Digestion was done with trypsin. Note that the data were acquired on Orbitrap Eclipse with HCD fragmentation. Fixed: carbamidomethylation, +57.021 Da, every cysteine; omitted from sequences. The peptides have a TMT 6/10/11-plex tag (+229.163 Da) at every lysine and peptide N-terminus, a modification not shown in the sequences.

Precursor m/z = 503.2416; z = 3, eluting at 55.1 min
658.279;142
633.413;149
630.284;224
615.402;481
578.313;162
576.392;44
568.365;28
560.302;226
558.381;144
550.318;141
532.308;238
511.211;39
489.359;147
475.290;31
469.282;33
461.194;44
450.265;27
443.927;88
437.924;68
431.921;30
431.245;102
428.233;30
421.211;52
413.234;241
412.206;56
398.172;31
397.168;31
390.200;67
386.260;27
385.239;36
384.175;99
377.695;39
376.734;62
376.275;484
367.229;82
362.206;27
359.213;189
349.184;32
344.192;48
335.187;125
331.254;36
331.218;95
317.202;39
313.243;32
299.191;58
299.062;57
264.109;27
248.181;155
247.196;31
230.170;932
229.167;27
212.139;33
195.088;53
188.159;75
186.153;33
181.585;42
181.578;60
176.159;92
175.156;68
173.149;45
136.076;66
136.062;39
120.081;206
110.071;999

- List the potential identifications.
  S(+79.97)NFHGS(+79.97)LK
Estimated confidence: 0.99

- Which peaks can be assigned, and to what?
  imm H	110.071
imm F	120.081
internal-HG	195.088
cleaved tag	230.170
b4-H3PO4 2+	349.184
y1	376.275
y5-H3PO4 2+	376.734
b5-H3PO4 2+	377.695
b1	397.168
b4 2+	398.172
b2-H3PO4	413.234
y6-H3PO4 2+	450.265
b6-H3PO4 2+	461.194
y2	489.359
b2	511.211
y3-H3PO4	558.381
b3-H3PO4	560.302
y4-H3PO4	615.402
a3	630.284
b3	658.279